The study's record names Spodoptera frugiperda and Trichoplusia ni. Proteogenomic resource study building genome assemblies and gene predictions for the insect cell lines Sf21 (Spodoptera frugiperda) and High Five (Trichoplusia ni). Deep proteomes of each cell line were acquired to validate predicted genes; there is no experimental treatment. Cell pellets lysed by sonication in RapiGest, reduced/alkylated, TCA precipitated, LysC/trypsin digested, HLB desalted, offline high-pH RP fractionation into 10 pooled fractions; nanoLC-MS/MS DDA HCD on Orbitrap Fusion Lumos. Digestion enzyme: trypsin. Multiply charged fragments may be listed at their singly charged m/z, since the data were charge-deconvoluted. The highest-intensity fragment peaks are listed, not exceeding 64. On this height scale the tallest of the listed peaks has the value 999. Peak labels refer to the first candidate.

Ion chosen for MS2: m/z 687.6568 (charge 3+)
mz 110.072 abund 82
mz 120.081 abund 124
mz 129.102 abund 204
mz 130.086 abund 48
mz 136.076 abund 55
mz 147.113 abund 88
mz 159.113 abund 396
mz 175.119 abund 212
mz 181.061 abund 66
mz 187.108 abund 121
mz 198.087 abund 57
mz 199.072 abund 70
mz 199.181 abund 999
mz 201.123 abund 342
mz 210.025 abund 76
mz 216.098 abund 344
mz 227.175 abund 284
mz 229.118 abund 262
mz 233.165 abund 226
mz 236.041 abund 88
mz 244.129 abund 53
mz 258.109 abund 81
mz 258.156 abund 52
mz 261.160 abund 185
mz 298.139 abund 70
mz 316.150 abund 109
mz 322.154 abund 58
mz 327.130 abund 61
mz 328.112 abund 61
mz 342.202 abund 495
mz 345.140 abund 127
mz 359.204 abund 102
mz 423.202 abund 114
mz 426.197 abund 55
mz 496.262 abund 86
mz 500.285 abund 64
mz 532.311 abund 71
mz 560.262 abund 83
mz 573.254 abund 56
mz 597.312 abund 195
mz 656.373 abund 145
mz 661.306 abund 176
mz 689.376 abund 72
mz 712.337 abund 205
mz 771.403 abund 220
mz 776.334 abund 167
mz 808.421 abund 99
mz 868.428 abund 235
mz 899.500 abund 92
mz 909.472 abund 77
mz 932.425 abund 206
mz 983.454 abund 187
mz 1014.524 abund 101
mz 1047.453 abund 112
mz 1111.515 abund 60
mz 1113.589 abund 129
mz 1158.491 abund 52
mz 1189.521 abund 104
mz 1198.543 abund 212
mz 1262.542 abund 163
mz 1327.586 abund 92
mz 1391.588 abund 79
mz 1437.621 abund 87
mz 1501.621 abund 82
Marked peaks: 199.181 is a2, 342.202 is b3, 227.175 is b2, 868.428 is y8-CH4SO, 175.119 is y1, 1198.543 is y11-CH4SO, 932.425 is y8, 712.337 is y6-CH4SO, 597.312 is y5-CH4SO, 983.454 is y9-CH4SO, 661.306 is y5, 776.334 is y6, 1262.542 is y11, 345.140 is internal SQE, 423.202 is y3, 1047.453 is y9, 316.150 is internal DLS, 359.204 is y3-CH4SO, 1327.586 is y12-CH4SO, 496.262 is y4-CH4SO, 560.262 is y4, 110.072 is imm(H), 1501.621 is y13-H2O, 1391.588 is y12, 298.139 is internal DLS-H2O, 327.130 is internal SQE-H2O, 1111.515 is y10-CH4SO, 322.154 is y2, 1158.491 is y10-NH3, 258.156 is y2-CH4SO
Candidate peptides: {"IIDLSQESQDGVDTHTM[Oxidation]R": "99%"}
Modifications: oxidation on M17 | Chemical formula: C83H137N25O34S | Calculated mass: 2059.9480 Da | Error: +0.3 ppm | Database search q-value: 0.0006 | Order not fixed by the main ion series: L4-Q6, S8-Q9, G11-V12